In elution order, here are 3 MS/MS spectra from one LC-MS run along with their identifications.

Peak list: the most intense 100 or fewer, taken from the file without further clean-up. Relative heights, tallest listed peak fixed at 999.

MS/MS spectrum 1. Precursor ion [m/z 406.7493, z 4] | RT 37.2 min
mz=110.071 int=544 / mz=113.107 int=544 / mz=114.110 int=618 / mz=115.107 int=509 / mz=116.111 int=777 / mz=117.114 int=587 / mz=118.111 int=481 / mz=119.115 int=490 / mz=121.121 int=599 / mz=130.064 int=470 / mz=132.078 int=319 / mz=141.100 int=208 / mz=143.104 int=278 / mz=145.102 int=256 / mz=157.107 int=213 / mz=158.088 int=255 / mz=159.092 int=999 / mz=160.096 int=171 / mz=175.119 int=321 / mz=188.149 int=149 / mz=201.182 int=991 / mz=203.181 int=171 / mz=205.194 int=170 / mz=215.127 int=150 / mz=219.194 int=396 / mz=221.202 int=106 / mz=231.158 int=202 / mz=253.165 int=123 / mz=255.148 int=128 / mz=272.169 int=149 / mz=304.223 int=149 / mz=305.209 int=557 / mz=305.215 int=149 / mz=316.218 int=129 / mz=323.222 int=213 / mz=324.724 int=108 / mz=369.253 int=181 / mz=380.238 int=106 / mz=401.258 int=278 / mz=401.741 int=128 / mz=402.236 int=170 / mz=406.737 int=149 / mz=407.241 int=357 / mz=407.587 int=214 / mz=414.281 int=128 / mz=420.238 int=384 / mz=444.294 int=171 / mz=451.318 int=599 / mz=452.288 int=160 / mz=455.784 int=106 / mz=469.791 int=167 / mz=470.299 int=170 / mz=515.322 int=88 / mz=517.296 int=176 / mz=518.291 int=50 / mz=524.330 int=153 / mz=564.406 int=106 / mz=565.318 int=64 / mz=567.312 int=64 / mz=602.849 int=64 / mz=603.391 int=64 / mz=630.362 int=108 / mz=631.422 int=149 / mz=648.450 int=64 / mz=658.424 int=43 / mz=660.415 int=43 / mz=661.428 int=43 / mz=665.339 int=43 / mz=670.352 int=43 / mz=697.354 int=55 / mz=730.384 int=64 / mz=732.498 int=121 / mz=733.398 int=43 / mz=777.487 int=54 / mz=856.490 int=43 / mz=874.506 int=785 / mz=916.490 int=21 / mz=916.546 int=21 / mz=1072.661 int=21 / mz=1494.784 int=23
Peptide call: [+304.2054]-RVAQDWLK[+304.2054]
Reliability: 85%
Runners-up: something else, probability 15%
Molecular formula: C60[13C]14H122N20[15N]2O18 | From protein: MICOS complex subunit MIC60 (IMMT, Q16891)
Labelled peaks: y(1) (451.318), y(2) (564.406), b(1)++ (231.158), b(3) (631.422), b(3)++ (316.218), b(4)++ (380.238), b(5) (874.506), b(5)-H2O (856.490), immonium W (159.092), whole tag (305.215), reporter (113.107), reporter (114.110), reporter (115.107), reporter (116.111), reporter (117.114), reporter (118.111), reporter (119.115), reporter (121.121), immonium W iso1 (160.096)

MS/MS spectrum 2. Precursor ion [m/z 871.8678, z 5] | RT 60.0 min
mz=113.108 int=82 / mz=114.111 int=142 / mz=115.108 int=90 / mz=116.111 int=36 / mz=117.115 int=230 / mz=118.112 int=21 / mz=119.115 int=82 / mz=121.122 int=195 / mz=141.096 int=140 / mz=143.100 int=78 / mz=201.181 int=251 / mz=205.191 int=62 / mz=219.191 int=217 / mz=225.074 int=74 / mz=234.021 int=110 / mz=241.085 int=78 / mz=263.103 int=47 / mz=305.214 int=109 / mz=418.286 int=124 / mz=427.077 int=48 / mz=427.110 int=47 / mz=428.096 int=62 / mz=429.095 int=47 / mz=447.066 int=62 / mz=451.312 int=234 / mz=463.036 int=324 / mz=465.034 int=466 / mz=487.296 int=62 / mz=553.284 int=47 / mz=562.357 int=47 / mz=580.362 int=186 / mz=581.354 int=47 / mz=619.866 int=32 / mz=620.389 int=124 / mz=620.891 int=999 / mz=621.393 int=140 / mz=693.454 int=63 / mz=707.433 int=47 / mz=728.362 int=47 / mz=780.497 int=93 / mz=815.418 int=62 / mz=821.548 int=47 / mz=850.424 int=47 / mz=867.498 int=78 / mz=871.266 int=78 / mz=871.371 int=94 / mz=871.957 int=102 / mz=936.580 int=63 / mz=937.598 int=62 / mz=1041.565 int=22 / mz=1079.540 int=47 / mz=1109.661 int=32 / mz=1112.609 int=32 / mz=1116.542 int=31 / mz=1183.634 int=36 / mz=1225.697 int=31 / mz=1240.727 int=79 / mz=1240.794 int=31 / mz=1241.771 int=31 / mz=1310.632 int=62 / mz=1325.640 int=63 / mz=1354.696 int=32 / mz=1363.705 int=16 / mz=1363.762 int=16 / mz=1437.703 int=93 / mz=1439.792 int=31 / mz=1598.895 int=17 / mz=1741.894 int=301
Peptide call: [+304.2054]-DIK[+304.2054]EK[+304.2054]LC[+45.9877]YVALDFENEMATAASSSSLEK[+304.2054]
Reliability: 90%
Molecular formula: C162[13C]28H312N44[15N]4O60S3
Labelled peaks: y(1) (451.312), y(2) (580.362), y(3) (693.454), y(5) (867.498), y(7) (1041.565), y(8) (1112.609), y(9) (1183.634), y(2)-H2O (562.357), b(11)-NH3++ (1109.661), reporter (113.108), reporter (114.111), reporter (115.108), reporter (116.111), reporter (117.115), reporter (118.112), reporter (119.115), reporter (121.122)

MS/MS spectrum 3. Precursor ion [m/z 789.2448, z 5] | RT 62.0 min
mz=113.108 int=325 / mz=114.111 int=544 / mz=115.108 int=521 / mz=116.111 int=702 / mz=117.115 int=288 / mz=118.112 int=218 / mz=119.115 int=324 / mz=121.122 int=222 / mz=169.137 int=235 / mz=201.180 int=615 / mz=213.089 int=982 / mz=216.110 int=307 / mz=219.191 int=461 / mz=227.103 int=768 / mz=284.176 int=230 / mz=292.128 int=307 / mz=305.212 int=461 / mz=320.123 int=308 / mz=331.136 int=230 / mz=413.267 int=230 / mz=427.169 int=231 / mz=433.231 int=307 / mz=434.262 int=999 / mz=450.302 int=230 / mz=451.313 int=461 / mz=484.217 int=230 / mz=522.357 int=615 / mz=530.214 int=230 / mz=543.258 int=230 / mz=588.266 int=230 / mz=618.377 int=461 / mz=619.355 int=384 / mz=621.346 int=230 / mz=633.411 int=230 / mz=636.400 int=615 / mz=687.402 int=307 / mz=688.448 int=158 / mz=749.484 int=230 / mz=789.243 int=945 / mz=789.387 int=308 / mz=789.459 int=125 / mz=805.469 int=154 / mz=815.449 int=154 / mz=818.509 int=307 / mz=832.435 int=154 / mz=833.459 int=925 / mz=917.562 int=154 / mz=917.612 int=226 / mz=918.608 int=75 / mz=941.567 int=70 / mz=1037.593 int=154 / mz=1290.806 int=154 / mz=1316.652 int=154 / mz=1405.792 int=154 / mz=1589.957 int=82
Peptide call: [+304.2054]-ELASQPDVDGFLVGGASLK[+304.2054]PEFVDIINAK[+304.2054]
Reliability: 90%
Molecular formula: C158[13C]21H289N42[15N]3O53 | From protein: Triosephosphate isomerase (TPI1, P60174)
Labelled peaks: y(1) (451.313), y(2) (522.357), y(3) (636.400), y(4) (749.484), y(11)++ (941.567), b(1) (434.262), b(3) (618.377), b(5) (833.459), b(10) (1316.652), b(4)-H2O (687.402), b(5)-H2O (815.449), a(5) (805.469), p^5 (789.243), internal-DGF (320.123), internal-PEFVD (588.266), whole tag (305.212), reporter (113.108), reporter (114.111), reporter (115.108), reporter (116.111), reporter (117.115), reporter (118.112), reporter (119.115), reporter (121.122)

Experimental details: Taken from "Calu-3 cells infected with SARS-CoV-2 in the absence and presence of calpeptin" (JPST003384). The specimen is from Homo sapiens. Cell lysate proteins digested and fractionated (apparently cation exchange, CEX fractions); 85 min LC gradient on a TripleTOF 5600. Protease for the digest: trypsin. The spectra were recorded on TripleTOF 5600.